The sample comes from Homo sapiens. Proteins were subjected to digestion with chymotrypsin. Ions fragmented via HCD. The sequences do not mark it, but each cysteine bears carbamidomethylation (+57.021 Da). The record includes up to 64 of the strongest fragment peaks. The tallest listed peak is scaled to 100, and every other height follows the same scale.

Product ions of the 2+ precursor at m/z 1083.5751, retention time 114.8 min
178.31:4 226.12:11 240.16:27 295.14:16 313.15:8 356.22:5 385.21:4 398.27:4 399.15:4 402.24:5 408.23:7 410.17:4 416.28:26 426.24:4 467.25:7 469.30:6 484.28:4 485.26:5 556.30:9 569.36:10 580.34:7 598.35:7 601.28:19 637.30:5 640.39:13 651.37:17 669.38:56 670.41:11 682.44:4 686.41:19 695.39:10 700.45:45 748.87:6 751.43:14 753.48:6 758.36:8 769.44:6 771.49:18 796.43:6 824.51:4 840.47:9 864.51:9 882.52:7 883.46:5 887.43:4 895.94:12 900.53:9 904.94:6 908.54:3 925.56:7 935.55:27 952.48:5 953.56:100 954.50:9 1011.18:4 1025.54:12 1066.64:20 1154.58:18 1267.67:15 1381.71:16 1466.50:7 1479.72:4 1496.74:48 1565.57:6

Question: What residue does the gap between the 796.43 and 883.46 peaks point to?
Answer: It works out to 87.03, which fits serine (S) (residue mass 87.03).

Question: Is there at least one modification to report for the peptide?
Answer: No reportable modification.

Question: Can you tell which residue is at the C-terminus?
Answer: It is leucine or isoleucine (L/I).

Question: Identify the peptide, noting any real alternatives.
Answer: AAERGPITSAAELNDPQSILL (prob. 0.99)

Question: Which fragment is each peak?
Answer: y(6) = 670.41; b(7) = 695.39; b(8) = 796.43; b(9) = 883.46; b(10) = 954.50; b(11) = 1025.54; b(12) = 1154.58; b(13) = 1267.67; b(14) = 1381.71; b(15) = 1496.74; b(15)++ = 748.87; b(18)++ = 904.94; b(15)-NH3 = 1479.72; b(18)-H2O++ = 895.94; b(19)-H2O++ = 952.48; internal-PQS-H2O = 295.14; internal-PQS = 313.15; internal-AAEL = 385.21; internal-PQSI = 426.24